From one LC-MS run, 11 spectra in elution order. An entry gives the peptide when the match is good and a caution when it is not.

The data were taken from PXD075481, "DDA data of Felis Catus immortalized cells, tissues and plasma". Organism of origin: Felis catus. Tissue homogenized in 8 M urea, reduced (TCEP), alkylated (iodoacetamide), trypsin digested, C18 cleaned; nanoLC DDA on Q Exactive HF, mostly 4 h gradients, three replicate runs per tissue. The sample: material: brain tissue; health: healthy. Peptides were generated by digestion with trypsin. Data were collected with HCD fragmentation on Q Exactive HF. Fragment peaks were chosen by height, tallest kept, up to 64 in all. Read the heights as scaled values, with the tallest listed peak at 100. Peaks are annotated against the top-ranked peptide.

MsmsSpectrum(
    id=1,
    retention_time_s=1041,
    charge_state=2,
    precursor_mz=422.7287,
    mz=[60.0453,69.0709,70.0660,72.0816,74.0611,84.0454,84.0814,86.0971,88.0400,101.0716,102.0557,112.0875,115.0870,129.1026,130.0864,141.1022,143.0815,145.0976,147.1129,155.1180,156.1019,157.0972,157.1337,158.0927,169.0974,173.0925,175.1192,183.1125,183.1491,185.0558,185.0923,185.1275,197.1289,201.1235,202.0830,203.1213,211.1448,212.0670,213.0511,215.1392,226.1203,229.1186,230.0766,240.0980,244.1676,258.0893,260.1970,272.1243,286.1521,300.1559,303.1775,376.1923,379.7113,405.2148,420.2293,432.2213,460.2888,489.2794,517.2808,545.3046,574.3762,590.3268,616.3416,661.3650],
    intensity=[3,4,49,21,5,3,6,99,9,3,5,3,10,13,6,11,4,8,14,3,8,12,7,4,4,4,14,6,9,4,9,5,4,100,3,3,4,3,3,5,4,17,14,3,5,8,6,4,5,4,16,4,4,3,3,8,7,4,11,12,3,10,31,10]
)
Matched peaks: 175.1192 (y1+) | 303.1775 (y2+) | 432.2213 (y3+) | 545.3046 (y4+) | 616.3416 (y5+) | 229.1186 (b2+) | 300.1559 (b3+) | 158.0927 (y1-NH3+) | 286.1521 (y2-NH3+) | 88.0400 (a1+) | 201.1235 (a2+) | 157.1337 (internal-IA-CO) | 185.1275 (internal-IA) | 84.0454 (E-H2O immonium) | 86.0971 (L/I immonium) | 101.0716 (Q immonium) | 102.0557 (E immonium) | 112.0875 (R-NH3 immonium)
Call: DIALEQR
Est. probability: 80%

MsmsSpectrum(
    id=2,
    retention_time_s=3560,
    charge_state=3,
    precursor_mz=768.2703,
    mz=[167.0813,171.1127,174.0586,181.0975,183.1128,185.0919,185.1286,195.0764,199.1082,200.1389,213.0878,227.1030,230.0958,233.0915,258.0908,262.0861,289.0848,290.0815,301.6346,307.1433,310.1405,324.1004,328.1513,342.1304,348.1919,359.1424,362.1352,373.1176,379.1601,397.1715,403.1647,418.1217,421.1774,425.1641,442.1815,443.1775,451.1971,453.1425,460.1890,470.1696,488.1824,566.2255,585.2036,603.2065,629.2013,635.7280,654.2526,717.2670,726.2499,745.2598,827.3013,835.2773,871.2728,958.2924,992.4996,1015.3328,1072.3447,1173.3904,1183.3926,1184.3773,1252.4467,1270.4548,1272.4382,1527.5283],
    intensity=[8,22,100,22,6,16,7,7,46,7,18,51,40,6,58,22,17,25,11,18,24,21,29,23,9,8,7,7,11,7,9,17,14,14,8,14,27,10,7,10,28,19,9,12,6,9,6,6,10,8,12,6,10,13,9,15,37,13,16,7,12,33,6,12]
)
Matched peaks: -
Call: none found

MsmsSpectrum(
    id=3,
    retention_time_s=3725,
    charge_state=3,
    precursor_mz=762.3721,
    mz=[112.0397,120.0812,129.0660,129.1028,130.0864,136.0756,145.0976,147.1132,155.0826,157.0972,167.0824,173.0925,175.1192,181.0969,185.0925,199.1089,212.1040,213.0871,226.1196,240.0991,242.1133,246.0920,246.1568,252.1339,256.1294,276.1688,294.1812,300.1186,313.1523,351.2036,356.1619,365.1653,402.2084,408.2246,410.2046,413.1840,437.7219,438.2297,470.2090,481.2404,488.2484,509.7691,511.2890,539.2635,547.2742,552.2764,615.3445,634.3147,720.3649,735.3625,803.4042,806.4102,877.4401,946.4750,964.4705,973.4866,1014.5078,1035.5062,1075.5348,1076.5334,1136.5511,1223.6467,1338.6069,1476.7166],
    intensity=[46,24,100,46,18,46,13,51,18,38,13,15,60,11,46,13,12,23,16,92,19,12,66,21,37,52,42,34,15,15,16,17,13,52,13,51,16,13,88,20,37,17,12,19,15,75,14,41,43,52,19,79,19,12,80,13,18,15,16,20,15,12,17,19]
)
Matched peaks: 175.1192 (y1+) | 246.1568 (y2+) | 547.2742 (y5+) | 634.3147 (y6+) | 735.3625 (y7+) | 806.4102 (y8+) | 877.4401 (y9+) | 964.4705 (y10+) | 1035.5062 (y11+) | 1136.5511 (y12+) | 1476.7166 (y16+) | 1014.5078 (y23++) | 946.4750 (y10-H2O+) | 240.0991 (b2-H2O+) | 256.1294 (internal-PTG) | 313.1523 (internal-PTGG) | 410.2046 (internal-PPTGG) | 481.2404 (internal-PPTGGA)
Call: [Acetyl]-SQPPTGGAAPATATASAATSATEAR
Est. probability: 99%

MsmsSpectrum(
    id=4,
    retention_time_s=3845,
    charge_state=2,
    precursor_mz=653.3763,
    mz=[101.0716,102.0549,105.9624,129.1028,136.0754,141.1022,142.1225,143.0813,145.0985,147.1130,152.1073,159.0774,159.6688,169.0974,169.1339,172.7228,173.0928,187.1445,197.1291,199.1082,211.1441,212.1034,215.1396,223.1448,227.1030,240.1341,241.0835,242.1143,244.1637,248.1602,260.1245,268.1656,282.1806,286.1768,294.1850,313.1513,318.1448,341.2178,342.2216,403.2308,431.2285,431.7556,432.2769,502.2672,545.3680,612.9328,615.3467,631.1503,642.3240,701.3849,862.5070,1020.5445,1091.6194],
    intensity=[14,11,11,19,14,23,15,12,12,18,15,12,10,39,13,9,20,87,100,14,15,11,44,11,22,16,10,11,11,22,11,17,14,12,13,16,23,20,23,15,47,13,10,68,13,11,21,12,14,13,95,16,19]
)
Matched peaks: 147.1130 (y1+) | 248.1602 (y2+) | 432.2769 (y4+) | 545.3680 (y5+) | 862.5070 (y8+) | 431.7556 (y8++) | 1091.6194 (y11+) | 215.1396 (b2+) | 286.1768 (b3+) | 129.1028 (y1-H2O+) | 197.1291 (b2-H2O+) | 268.1656 (b3-H2O+) | 187.1445 (a2+) | 141.1022 (internal-AP-CO) | 145.0985 (internal-TA-CO) | 159.0774 (internal-AS) | 169.0974 (internal-AP) | 173.0928 (internal-TA) | 242.1143 (internal-TAS-H2O) | 260.1245 (internal-TAS) | 313.1513 (internal-SAPG) | 318.1448 (internal-PGY) | 431.2285 (internal-PGYL) | 502.2672 (internal-PGYLA) | 136.0754 (Y immonium)
Call: LTASAPGYLAITK
Est. probability: 95%

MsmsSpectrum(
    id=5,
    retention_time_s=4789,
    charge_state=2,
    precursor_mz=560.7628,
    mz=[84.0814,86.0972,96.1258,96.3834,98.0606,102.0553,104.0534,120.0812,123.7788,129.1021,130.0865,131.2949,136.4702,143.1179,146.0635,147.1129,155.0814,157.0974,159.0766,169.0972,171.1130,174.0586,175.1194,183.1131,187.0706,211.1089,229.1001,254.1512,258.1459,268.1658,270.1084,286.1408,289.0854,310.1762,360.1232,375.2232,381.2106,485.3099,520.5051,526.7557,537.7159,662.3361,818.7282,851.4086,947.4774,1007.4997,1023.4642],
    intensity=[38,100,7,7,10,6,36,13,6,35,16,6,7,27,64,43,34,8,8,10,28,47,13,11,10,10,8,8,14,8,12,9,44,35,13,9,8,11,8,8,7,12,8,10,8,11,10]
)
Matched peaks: 147.1129 (y1+) | 375.2232 (y3+) | 662.3361 (y6+) | 947.4774 (y9+) | 174.0586 (b1+) | 289.0854 (b2+) | 360.1232 (b3+) | 129.1021 (y1-H2O+) | 130.0865 (y1-NH3+) | 258.1459 (y2-H2O+) | 146.0635 (a1+) | 286.1408 (internal-DAV) | 84.0814 (K-NH3 immonium) | 102.0553 (E immonium) | 104.0534 (M immonium)
Call: [Acetyl]-MDAVDATVEK
Est. probability: 85%

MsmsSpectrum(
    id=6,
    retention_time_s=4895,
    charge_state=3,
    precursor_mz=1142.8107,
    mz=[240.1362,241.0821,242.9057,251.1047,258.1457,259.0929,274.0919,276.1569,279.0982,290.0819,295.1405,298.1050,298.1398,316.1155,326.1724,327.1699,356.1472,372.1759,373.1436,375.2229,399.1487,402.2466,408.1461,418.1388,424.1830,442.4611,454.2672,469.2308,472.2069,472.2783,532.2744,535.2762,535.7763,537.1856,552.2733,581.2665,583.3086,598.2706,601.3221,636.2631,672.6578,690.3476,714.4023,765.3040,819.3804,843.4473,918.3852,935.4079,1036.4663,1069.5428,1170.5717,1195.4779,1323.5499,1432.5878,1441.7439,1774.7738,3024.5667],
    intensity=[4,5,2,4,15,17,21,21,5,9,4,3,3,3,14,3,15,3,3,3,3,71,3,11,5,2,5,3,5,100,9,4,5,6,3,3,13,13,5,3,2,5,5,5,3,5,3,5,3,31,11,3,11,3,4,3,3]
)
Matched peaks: -
Call: unassigned

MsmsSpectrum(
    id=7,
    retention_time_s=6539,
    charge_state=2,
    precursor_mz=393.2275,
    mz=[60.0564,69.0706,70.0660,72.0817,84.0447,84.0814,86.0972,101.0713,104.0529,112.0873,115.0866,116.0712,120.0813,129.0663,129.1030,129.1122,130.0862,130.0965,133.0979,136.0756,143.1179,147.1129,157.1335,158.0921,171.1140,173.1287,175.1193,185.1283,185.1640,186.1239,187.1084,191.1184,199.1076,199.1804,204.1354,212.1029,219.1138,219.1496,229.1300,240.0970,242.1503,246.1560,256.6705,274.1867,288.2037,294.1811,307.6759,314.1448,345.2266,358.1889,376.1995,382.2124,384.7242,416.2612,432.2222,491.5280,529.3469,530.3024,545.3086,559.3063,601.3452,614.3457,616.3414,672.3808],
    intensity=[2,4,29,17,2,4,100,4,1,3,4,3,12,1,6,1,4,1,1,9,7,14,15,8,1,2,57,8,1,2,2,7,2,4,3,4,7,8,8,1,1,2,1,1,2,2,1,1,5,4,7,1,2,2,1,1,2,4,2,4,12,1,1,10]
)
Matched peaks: 175.1193 (y1+) | 288.2037 (y2+) | 416.2612 (y3+) | 530.3024 (y4+) | 601.3452 (y5+) | 672.3808 (y6+) | 185.1283 (b2+) | 158.0921 (y1-NH3+) | 157.1335 (a2+) | 384.7242 (parent-NH3++) | 242.1503 (internal-QL) | 314.1448 (internal-ANQ) | 84.0447 (Q-NH3 immonium) | 86.0972 (L/I immonium) | 101.0713 (Q immonium) | 112.0873 (R-NH3 immonium) | 129.1122 (R immonium)
Call: IAANQLR
Est. probability: 85%

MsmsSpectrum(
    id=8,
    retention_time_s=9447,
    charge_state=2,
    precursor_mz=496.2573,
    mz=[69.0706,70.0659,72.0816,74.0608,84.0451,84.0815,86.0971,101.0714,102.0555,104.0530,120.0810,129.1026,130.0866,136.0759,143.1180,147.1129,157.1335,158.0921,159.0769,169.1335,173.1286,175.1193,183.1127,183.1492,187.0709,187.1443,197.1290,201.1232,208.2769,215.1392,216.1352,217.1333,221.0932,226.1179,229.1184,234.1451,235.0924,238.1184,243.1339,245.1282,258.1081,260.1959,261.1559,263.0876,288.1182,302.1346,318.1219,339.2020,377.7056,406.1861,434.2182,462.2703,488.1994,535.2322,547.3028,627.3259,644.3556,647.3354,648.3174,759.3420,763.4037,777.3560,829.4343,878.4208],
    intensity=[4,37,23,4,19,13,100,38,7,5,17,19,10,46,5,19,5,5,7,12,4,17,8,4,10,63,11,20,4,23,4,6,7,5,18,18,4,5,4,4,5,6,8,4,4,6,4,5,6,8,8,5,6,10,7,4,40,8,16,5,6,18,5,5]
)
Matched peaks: 147.1129 (y1+) | 260.1959 (y2+) | 462.2703 (y4+) | 763.4037 (y7+) | 878.4208 (y8+) | 229.1184 (b2+) | 129.1026 (y1-H2O+) | 130.0866 (y1-NH3+) | 201.1232 (a2+) | 288.1182 (internal-DAT) | 302.1346 (internal-ATE) | 74.0608 (T immonium) | 84.0451 (E-H2O immonium) | 84.0815 (K-NH3 immonium) | 86.0971 (L/I immonium) | 102.0555 (E immonium) | 104.0530 (M immonium)
Call: IDATEAMIK
Est. probability: 70%
Probably co-isolated: YGQPIQMR/2 at m/z 496.76, with 175.1193 (y1+) | 221.0932 (b2+) | 434.2182 (y3+) | 547.3028 (y4+) | 644.3556 (y5+) | 829.4343 (y7+)

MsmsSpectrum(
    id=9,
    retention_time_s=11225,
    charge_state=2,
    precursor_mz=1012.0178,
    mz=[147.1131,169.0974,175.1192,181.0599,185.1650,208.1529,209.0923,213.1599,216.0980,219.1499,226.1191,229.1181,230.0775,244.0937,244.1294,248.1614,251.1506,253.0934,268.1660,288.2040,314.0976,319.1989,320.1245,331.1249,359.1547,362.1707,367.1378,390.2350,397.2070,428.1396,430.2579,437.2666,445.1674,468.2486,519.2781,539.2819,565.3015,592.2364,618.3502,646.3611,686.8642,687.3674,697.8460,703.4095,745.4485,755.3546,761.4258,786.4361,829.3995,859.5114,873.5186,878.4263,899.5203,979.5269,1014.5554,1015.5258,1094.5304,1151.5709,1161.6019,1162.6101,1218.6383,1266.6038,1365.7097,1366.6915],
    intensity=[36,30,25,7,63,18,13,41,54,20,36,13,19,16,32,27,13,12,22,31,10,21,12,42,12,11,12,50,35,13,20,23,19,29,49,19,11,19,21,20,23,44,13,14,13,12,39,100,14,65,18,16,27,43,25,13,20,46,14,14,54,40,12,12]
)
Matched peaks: -
Call: unassigned

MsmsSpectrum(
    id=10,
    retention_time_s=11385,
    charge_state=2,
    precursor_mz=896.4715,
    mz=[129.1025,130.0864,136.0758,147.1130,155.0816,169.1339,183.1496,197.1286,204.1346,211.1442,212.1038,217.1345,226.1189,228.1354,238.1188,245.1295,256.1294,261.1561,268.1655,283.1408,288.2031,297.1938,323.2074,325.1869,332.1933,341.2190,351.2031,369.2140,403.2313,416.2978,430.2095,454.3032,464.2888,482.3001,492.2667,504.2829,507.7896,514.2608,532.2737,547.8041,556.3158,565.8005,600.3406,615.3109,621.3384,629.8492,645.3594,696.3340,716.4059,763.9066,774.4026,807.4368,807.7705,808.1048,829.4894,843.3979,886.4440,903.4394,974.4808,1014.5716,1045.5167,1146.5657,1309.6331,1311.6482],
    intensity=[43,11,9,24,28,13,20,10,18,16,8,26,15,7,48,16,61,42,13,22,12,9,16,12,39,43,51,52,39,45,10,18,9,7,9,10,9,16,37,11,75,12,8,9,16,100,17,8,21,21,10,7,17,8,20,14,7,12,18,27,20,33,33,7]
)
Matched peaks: -
Call: unassigned

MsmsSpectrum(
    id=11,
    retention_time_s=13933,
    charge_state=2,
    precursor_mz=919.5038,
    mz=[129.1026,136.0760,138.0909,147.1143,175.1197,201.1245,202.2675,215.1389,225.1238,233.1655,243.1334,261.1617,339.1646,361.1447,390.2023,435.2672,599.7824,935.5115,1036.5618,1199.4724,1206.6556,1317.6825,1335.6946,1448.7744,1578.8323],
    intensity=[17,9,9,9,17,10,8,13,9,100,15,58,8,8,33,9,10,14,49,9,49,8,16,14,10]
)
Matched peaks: 175.1197 (y1+) | 435.2672 (y3+) | 935.5115 (y7+) | 1036.5618 (y8+) | 1206.6556 (y10+) | 1335.6946 (y11+) | 1448.7744 (y12+) | 261.1617 (b2+) | 390.2023 (b3+) | 1317.6825 (y11-H2O+) | 233.1655 (a2+) | 215.1389 (internal-LT) | 225.1238 (internal-IE-H2O) | 243.1334 (internal-IE)
Call: FIELEGLTC[Carbamidomethyl]LLNFLR
Est. probability: 99%